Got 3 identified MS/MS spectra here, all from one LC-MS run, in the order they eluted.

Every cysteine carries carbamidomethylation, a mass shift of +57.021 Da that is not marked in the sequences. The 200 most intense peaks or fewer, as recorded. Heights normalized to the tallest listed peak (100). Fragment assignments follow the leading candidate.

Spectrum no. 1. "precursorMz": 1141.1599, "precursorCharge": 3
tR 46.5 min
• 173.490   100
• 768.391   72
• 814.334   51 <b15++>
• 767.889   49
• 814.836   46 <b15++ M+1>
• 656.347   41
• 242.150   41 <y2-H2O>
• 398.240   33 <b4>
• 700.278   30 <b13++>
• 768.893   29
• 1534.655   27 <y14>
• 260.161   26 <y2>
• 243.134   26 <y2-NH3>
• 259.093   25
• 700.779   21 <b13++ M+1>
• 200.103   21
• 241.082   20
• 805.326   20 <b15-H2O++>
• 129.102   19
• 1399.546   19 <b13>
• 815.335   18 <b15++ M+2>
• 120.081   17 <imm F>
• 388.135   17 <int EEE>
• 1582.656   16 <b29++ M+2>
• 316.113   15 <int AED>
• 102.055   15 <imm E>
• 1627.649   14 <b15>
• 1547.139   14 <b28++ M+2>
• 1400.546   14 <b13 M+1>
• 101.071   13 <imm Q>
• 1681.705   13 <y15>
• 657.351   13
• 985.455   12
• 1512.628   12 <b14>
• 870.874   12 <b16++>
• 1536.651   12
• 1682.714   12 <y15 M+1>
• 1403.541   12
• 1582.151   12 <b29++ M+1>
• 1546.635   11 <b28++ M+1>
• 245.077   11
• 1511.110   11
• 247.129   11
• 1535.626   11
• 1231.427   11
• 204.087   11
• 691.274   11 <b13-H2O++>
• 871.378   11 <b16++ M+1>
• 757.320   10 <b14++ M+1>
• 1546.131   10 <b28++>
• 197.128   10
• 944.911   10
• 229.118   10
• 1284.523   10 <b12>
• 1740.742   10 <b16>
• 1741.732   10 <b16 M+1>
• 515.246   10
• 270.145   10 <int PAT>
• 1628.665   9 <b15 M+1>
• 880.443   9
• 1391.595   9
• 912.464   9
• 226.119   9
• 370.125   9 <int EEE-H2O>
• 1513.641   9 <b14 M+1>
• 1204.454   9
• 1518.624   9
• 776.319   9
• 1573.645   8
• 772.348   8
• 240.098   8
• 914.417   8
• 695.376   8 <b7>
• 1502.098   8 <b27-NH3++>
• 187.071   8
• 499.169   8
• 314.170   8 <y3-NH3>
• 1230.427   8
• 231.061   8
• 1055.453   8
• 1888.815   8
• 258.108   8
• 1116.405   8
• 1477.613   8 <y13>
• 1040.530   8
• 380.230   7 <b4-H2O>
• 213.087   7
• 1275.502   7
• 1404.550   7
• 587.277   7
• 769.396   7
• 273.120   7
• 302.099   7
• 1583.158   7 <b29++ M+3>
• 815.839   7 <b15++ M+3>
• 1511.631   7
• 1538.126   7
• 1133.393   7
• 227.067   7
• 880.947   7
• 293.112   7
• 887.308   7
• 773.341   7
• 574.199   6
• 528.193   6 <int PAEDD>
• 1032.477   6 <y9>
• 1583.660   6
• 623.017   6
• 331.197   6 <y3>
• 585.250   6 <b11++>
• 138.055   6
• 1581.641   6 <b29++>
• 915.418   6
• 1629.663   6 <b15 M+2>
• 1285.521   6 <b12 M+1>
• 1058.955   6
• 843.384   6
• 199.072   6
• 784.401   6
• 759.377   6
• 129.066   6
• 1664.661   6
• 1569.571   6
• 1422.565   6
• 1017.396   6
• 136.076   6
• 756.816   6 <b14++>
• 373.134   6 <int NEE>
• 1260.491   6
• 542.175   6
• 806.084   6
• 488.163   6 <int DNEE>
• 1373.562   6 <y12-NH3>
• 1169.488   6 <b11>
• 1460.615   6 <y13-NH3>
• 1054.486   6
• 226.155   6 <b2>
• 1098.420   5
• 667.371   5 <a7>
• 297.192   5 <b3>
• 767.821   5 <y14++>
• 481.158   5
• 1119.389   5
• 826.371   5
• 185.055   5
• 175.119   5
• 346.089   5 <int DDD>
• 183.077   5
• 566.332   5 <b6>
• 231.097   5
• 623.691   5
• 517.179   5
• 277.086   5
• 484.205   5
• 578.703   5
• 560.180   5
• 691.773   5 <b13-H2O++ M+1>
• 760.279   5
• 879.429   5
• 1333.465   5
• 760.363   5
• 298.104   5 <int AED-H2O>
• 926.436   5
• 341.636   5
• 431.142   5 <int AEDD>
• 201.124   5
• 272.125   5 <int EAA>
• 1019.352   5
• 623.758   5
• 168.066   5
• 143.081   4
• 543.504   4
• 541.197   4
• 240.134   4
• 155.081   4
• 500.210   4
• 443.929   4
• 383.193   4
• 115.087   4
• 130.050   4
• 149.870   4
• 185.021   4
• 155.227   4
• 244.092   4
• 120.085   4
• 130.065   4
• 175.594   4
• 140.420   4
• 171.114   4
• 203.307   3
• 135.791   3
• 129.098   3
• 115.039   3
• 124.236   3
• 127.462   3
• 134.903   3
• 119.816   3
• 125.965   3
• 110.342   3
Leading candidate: KPATPAEDDEDDDIDLFGSDNEEEDKEAAQL
Assignment confidence: good
Backbone bonds with an ion: 16 of 30
Protein match: Elongation factor 1-delta (EEF1D, P29692)
Order taken from the database: K1-P2, P5-A6, D8-D11, S19-E22, E23-A28, Q30-L31

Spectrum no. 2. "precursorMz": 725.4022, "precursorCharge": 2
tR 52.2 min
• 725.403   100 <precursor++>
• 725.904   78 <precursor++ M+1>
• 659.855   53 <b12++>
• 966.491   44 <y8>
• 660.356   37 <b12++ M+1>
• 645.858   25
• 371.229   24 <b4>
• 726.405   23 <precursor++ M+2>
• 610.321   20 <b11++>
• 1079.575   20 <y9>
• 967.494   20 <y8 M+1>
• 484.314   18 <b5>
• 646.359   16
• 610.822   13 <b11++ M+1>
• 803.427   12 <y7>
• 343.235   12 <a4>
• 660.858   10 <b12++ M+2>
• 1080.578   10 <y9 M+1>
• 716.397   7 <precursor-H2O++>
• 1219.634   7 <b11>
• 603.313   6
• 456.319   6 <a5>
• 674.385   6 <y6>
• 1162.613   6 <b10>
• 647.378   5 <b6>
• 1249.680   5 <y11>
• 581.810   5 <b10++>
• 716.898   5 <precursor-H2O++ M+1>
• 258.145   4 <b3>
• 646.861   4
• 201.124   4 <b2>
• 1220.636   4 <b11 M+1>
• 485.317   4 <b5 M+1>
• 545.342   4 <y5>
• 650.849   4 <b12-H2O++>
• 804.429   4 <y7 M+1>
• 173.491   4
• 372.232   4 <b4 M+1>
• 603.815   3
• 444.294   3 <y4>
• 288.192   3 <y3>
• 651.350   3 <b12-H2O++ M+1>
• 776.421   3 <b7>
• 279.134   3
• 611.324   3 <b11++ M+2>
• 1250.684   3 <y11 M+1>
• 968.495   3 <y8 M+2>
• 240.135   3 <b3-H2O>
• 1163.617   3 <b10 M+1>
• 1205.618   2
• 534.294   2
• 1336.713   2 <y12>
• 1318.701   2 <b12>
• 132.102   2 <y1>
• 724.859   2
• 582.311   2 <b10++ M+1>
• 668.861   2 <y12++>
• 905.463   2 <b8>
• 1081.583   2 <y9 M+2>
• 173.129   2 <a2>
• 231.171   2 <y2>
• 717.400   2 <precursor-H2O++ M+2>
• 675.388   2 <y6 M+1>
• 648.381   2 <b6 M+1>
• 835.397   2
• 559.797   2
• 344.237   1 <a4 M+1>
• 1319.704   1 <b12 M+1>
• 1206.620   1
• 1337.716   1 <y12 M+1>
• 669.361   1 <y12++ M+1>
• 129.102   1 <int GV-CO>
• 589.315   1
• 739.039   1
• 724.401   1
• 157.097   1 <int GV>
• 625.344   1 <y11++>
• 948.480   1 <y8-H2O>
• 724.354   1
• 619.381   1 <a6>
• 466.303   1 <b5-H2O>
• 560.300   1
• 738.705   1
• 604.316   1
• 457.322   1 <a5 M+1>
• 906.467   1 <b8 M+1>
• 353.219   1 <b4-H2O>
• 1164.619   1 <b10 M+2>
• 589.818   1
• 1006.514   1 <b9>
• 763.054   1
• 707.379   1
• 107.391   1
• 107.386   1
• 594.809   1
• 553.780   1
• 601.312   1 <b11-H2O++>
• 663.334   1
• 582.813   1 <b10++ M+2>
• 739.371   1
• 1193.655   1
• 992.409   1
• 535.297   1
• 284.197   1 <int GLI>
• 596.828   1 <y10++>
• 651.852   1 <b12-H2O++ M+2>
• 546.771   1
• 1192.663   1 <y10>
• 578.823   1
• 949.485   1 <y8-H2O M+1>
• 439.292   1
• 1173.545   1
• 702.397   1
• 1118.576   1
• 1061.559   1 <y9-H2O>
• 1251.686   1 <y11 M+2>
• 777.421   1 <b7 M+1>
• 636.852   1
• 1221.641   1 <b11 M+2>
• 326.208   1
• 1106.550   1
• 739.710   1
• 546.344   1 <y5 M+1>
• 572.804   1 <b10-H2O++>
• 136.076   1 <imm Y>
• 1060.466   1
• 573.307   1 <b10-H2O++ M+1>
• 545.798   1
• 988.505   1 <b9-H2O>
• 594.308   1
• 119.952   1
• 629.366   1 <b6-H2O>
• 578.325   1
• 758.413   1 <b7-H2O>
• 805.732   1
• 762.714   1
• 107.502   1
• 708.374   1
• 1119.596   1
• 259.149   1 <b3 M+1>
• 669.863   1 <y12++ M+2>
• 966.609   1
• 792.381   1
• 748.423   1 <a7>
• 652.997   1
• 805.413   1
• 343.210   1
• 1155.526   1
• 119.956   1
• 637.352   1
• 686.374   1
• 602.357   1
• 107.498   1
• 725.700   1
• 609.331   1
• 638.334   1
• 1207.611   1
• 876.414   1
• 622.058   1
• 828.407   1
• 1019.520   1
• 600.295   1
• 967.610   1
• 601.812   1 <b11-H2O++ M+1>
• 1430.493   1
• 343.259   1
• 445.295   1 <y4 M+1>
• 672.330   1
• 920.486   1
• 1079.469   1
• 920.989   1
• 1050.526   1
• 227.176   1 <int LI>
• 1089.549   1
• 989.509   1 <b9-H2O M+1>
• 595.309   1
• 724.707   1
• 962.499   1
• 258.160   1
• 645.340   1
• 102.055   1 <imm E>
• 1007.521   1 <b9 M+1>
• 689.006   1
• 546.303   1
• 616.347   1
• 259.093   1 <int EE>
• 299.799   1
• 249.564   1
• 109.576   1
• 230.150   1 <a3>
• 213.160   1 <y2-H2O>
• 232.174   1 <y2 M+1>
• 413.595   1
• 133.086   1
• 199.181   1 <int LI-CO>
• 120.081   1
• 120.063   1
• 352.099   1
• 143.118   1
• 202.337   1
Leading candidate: ISGLIYEETRGVL
Assignment confidence: firm
Backbone bonds with an ion: 12 of 12
Protein match: Histone H4 (H4C1, P62805)
Order taken from the database: none

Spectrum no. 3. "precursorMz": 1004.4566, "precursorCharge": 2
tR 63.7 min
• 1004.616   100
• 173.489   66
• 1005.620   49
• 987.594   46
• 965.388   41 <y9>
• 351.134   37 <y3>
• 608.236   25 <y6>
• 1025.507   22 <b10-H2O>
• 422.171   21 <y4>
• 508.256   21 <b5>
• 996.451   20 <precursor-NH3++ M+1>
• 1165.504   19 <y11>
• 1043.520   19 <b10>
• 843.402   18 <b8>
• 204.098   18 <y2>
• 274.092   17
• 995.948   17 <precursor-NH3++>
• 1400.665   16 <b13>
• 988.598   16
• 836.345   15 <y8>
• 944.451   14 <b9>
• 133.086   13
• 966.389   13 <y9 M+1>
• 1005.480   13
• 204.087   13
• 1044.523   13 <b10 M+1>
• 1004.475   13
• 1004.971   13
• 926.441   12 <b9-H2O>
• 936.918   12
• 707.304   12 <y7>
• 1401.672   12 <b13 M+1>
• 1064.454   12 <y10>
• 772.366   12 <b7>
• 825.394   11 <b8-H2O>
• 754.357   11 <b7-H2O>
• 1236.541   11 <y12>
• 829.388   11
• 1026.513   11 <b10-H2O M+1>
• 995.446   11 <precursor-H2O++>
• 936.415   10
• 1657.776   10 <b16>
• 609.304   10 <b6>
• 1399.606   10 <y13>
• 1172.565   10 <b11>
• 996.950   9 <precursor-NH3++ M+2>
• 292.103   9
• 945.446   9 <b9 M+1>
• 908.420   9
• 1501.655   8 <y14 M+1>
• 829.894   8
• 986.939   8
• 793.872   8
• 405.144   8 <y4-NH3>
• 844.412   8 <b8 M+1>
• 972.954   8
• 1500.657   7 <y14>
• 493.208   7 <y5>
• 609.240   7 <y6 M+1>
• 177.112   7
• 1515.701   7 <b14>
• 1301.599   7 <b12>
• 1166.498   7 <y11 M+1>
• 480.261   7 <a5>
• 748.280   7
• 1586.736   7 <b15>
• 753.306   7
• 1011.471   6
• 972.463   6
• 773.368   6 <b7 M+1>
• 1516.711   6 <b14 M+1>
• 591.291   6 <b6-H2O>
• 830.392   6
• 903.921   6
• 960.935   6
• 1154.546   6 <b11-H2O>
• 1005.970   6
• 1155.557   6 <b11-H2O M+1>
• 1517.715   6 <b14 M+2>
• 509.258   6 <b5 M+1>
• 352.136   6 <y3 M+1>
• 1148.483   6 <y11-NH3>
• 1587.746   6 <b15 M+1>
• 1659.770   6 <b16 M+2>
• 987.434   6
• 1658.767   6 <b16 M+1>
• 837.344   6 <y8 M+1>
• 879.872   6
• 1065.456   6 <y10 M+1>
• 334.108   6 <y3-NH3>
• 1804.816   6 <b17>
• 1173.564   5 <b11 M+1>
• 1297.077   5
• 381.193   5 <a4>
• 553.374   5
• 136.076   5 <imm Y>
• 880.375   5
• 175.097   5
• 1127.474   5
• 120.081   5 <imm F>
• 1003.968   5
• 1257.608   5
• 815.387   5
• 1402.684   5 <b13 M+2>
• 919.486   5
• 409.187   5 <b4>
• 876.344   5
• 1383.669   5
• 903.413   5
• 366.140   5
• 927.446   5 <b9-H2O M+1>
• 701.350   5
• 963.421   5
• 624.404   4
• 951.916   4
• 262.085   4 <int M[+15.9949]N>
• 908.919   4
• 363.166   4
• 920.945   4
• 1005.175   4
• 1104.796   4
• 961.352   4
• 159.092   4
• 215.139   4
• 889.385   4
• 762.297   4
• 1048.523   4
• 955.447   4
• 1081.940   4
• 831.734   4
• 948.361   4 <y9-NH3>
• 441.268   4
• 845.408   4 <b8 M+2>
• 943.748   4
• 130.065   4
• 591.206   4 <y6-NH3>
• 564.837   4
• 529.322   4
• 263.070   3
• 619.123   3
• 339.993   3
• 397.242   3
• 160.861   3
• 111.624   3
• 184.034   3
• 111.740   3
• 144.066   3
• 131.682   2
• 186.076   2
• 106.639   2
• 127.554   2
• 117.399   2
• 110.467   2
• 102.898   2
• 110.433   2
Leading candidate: GFGFVTYATVEEVDAAM[+15.9949]NA
Assignment confidence: firm
Backbone bonds with an ion: 14 of 18
Order taken from the database: G1-F4, N18-A19

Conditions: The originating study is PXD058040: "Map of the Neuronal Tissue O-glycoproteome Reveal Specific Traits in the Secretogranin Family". The sample was taken from Homo sapiens. The sample: strain: SH-SY5Y; material: conditioned culture medium (secretome); genotype: wild type; medium: serum-free RPMI. Proteolysis was carried out with trypsin. MS2 spectra: HCD, acquired on Orbitrap Fusion.